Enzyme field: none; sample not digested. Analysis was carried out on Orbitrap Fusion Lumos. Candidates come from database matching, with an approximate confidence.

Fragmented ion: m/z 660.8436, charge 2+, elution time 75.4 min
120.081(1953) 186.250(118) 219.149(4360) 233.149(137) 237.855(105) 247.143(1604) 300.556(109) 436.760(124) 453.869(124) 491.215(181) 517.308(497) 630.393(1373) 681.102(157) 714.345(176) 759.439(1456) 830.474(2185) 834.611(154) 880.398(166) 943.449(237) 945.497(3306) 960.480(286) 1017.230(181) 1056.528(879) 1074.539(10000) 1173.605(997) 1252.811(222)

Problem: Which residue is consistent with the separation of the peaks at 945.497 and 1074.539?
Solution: The gap amounts to 129.042; the matching residue is glutamate (E) at residue mass 129.043.

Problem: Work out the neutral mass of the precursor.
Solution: 1319.673 Da, the result of (m/z minus 1.00728) times 2.

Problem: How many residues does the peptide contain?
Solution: 11 residues.

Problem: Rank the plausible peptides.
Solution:
* FVEDAELRQTL 0.99

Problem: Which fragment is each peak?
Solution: 233.149 [y2], 517.308 [y4], 630.393 [y5], 759.439 [y6], 830.474 [y7], 945.497 [y8], 1074.539 [y9], 1173.605 [y10], 247.143 [b2], 491.215 [b4], 960.480 [b8], 1056.528 [y9-H2O], 943.449 [b8-NH3], 219.149 [a2], 120.081 [imm. F]